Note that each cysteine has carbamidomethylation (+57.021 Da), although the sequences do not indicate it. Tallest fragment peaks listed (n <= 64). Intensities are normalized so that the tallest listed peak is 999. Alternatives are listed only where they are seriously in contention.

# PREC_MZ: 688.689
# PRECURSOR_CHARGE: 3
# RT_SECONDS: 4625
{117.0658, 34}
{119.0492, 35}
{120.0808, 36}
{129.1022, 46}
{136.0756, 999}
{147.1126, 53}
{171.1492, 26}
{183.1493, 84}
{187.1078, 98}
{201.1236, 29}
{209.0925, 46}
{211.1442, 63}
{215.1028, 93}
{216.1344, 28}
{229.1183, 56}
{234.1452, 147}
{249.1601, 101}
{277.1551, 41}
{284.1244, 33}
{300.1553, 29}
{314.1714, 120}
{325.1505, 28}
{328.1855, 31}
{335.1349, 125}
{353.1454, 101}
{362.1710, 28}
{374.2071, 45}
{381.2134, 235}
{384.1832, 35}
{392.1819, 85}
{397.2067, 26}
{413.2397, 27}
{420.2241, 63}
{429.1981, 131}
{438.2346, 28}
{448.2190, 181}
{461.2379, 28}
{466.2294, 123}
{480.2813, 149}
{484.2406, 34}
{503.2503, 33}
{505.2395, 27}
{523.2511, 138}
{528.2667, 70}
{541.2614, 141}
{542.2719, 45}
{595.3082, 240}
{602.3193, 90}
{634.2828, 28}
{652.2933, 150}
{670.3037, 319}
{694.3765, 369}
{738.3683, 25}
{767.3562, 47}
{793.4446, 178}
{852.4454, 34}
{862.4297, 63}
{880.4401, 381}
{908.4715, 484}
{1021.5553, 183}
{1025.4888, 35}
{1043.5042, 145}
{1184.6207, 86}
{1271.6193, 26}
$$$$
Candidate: EPGSLGEPLYLDVVDVFSK (0.99)
PTMs: none; Share of listed intensity explained: 89%; Bonds covered: 15 of 18; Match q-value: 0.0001; Organism: Dehalobacter restrictus; Observed mass: 2063.045 Da
Interpreted peaks:
| m/z | ion |
|---|---|
| 147.1126 | y1 |
| 234.1452 | y2 |
| 381.2134 | y3 |
| 480.2813 | y4 |
| 595.3082 | y5 |
| 694.3765 | y6 |
| 793.4446 | y7 |
| 908.4715 | y8 |
| 1021.5553 | y9 |
| 1184.6207 | y10 |
| 284.1244 | b3 |
| 484.2406 | b5 |
| 541.2614 | b6 |
| 670.3037 | b7 |
| 767.3562 | b8 |
| 880.4401 | b9 |
| 1043.5042 | b10 |
| 1271.6193 | b12 |
| 129.1022 | y1-H2O |
| 216.1344 | y2-H2O |
| 209.0925 | b2-H2O |
| 353.1454 | b4-H2O |
| 466.2294 | b5-H2O |
| 523.2511 | b6-H2O |
| 652.2933 | b7-H2O |
| 862.4297 | b9-H2O |
| 1025.4888 | b10-H2O |
| 852.4454 | a9 |
| 183.1493 | int(PL-CO) |
| 187.1078 | int(DV-CO) |
| 201.1236 | int(SL) |
| 211.1442 | int(PL) |
| 215.1028 | int(DV) |
| 229.1183 | int(LD) |
| 249.1601 | int(LY-CO) |
| 277.1551 | int(LY) |
| 300.1553 | int(LGE) |
| 314.1714 | int(DVV) |
| 328.1855 | int(LDV) |
| 362.1710 | int(DVF) |
| 374.2071 | int(PLY) |
| 392.1819 | int(YLD) |
| 397.2067 | int(LGEP) |
| 413.2397 | int(VVDV) |
| 429.1981 | int(DVVD) |
| 461.2379 | int(VDVF) |
| 503.2503 | int(EPLY) |
| 602.3193 | int(PLYLD) |
| 120.0808 | Imm-F |
| 136.0756 | Imm-Y |

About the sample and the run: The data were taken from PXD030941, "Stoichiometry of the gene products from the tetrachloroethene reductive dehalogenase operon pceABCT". Species sampled: Dehalobacter restrictus. Sonication lysis, ultracentrifugation into soluble and membrane fractions, RapiGest, reduction/alkylation, Trypsin/LysC digestion, C18 stage tip; nanoLC C18 150 min gradient on Orbitrap Exploris 480, DDA top10 HCD. Protein cleavage by trypsin. Acquisition: HCD on Orbitrap Exploris 480.